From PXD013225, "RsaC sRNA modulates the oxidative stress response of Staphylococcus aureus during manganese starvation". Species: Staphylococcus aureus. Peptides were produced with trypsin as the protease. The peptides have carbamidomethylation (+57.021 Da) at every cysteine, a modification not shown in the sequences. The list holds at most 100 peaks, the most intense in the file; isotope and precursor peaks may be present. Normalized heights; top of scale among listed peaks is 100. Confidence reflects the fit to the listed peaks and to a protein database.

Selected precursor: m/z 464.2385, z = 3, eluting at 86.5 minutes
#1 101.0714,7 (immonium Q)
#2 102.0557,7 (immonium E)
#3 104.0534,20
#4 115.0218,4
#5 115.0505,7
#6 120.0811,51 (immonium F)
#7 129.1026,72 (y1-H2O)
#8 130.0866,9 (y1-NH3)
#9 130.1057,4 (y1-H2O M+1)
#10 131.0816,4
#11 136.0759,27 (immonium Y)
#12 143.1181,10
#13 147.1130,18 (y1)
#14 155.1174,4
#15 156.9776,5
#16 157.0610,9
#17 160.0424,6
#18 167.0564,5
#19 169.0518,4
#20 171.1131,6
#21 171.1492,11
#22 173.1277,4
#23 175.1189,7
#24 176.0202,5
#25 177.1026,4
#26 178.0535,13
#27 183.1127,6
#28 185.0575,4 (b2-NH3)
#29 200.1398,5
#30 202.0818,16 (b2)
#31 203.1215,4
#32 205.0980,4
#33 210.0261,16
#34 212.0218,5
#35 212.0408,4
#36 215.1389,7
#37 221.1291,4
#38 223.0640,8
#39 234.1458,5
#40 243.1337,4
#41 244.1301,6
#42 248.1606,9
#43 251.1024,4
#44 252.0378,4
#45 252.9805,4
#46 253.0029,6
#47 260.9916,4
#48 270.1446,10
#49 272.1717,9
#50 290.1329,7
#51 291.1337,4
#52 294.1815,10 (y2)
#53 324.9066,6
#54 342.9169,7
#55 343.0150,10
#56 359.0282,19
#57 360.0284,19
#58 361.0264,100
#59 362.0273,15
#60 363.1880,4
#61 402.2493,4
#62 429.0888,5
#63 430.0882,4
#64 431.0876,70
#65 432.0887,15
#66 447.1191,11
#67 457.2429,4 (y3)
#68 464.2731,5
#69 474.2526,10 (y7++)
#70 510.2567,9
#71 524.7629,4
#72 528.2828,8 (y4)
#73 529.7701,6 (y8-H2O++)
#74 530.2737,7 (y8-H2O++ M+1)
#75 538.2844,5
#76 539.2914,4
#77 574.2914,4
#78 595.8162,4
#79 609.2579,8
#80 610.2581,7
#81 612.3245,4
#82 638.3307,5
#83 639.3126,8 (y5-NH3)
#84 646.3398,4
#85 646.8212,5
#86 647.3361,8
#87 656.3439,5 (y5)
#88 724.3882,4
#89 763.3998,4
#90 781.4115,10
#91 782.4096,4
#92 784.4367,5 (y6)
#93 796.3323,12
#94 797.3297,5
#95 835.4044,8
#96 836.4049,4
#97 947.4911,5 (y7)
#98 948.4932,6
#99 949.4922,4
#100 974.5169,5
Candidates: {"SNIEYKQAYFK": "99%"}
Modifications: none; Calculated monoisotopic mass: 1389.6929 Da; Precursor error: +0.6 ppm; Cleavages seen: 8 of 10; Protein: Adenylosuccinate synthetase (purA, P65884); Location: 162-172; Precursor neutral mass: 1389.694 Da; Stretches of unproven order: S1-N2, I3-E4
Looks chimeric with: VVDKINFGDGVAR (3+, m/z 463.92): y1 175.1189, y4 402.2493, y6 574.2914, y8 835.4044, y9 948.4932